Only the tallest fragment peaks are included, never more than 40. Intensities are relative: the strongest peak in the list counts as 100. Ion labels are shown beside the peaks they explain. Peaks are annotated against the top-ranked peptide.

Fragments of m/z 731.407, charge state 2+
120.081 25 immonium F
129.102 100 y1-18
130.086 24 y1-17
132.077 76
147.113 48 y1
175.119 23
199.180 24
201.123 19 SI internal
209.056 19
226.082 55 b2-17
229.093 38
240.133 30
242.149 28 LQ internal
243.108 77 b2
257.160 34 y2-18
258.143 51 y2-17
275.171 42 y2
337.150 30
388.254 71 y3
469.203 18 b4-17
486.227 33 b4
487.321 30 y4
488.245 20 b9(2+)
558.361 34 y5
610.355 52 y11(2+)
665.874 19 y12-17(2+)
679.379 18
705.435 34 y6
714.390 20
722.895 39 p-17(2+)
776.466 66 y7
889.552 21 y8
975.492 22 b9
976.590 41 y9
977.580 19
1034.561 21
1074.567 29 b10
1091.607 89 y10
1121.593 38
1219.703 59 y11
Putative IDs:
1) NQKDSIAFAVLQK - 99%
Explained intensity: 77%
Protein's organism: Nasonia vitripennis
Order not shown by the fragments: N1-Q2

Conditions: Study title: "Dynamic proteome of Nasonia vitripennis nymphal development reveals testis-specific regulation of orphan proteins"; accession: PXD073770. This sample is of Nasonia vitripennis origin. Proteins were proteolysed with trypsin. Note that the instrument was Q Exactive HF.